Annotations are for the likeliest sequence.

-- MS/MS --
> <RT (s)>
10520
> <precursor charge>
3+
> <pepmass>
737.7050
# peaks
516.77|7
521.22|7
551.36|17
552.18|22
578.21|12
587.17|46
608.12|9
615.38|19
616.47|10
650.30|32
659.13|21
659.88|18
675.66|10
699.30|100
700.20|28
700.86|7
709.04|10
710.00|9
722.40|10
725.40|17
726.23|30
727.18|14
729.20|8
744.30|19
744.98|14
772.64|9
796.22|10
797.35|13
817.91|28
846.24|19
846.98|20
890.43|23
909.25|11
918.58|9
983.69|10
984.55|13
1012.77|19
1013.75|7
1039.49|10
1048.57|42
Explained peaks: 521.22 (y6), 578.21 (y7 +G), 725.40 (y8 +F), 796.22 (y9 +A), 1039.49 (y12 +GSV), 615.38 (b10²⁺), 846.24 (b15²⁺), 983.69 (b18²⁺ +SGM), 699.30 (b12-H2O²⁺), 659.13 (b4 or b11²⁺), 744.30 (b13²⁺ or a5)
Peptide call: [+229.1629]-IMANIEEAAGSVAFGSGMGAV
How sure: high
Modified residues: a TMT 6/10/11-plex tag on the N-terminus | Theoretical neutral mass: 2210.0914 Da | Explained intensity: 33% | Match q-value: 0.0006 | Protein match: Methionine gamma-lyase (PAPYR_5066, A0ABQ8UQM8) | Location: 123-143

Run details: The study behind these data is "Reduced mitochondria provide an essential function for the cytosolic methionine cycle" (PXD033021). Taxonomy: Paratrimastix pyriformis. Sample conditions: material: cells; tmt channels: differential centrifugation subcellular fractions (LOPIT). Peptides were produced with trypsin as the protease. MS2 spectra: CID, acquired on Orbitrap Fusion. Fragment tolerance: 0.5 m/z.